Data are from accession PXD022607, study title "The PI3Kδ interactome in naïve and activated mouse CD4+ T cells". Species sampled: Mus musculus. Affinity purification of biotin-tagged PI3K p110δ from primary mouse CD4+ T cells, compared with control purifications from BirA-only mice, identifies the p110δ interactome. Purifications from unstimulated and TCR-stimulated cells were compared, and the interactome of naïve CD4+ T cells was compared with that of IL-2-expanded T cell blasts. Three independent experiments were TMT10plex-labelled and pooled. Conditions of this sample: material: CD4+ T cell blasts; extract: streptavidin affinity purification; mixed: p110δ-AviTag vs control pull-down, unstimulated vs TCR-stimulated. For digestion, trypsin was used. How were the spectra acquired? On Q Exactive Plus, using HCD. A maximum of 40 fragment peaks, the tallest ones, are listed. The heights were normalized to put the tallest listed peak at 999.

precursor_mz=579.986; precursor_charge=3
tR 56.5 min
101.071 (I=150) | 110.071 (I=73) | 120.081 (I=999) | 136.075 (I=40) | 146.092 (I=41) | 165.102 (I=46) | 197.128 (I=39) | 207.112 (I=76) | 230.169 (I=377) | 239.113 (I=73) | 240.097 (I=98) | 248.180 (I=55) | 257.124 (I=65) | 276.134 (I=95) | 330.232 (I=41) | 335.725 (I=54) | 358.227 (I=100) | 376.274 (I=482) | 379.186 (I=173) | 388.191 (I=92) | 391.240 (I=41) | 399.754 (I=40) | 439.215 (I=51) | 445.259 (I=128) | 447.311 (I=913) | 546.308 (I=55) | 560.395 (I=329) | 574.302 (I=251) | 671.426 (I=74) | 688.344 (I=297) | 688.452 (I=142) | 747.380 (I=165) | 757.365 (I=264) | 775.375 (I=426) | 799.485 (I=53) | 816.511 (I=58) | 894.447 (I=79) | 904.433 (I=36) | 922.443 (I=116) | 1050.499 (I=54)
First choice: (+229.16)-GASENSFQQLAK(+229.16) (99%)
PTMs: a TMT 6/10/11-plex tag on the N-terminus and a TMT 6/10/11-plex tag on K12; Molecular formula: C70[13C]8H126N18[15N]2O24; Bond coverage: 10 of 11; From protein: GTP-binding protein (Ifi47, Q61635); Residues: 11-22; Neutral mass: 1736.936 Da
Peak annotations:
ion	m/z
Imm-Q	101.071
Imm-F	120.081
whole tag	230.169
internal QQ	257.124
internal FQ	276.134
a2	330.232
b2	358.227
y1	376.274
b3	445.259
y2	447.311
a4	546.308
y3	560.395
b4	574.302
y4-17	671.426
b5	688.344
y4	688.452
a6	747.380
b6-18	757.365
b6	775.375
y5-17	799.485
y5	816.511
a7	894.447
b7-18	904.433
b7	922.443
b8	1050.499